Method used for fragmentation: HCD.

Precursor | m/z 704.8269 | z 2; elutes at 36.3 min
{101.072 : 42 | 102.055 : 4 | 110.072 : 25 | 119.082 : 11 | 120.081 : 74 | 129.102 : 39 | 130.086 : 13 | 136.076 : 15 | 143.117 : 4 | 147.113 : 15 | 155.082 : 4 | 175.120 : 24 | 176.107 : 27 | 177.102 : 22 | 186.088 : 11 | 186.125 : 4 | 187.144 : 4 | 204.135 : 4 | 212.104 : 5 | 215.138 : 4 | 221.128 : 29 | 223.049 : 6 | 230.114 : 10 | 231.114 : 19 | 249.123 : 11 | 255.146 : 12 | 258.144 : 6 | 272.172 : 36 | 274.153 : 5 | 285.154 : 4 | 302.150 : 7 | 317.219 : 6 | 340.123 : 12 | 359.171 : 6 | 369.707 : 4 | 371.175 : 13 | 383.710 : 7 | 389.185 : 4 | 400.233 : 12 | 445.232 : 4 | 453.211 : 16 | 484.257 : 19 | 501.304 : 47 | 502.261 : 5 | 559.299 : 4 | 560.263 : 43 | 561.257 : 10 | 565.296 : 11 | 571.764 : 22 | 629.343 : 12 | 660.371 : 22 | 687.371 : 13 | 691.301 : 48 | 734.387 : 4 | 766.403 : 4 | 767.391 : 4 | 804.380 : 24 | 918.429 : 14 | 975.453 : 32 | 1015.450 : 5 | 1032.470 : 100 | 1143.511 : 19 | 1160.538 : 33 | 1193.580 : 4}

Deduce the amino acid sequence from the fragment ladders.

The 2+ precursor at m/z 704.8269 corresponds to a neutral mass of 1407.639 Da.

Reading the y ions from the C-terminus, with water plus a proton (19.018) as the start:
y1 175.120: +156.102 = R
y2 272.172: +97.052 = P
y3 400.233: +128.061 = Q
y4 560.263: +160.030 = C(+57.02)
y5 691.301: +131.038 = M
y6 804.380: +113.079 = L/I
y7 918.429: +114.049 = N
y8 975.453: +57.024 = G
y9 1032.470: +57.017 = G
y10 1160.538: +128.068 = Q
Between the last y ion and the whole peptide (MH+): 248.11 = a gap that fits F + T (order open)

From these steps alone: (248.11 Da)QGGNLMC[Carbamidomethyl]QPR. Mass does not tell L from I, so L stands for either.

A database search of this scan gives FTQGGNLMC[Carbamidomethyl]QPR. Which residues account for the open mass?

- FT: calculated 248.116, observed 248.11
Total: 1407.639 Da calculated, 1407.639 Da from the precursor.

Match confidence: almost certain
Annotation: 101.072 immonium Q; 120.081 immonium F; 175.120 y1; 186.088 int(QG); 212.104 int(TQ-H2O); 221.128 a2; 230.114 int(TQ); 231.114 b2-H2O; 249.123 b2; 255.146 y2-NH3; 272.172 y2; 285.154 int(GNL); 359.171 b3-H2O; 400.233 y3; 560.263 y4; 691.301 y5; 804.380 y6; 918.429 y7; 975.453 y8; 1015.450 y9-NH3; 1032.470 y9; 1143.511 y10-NH3; 1160.538 y10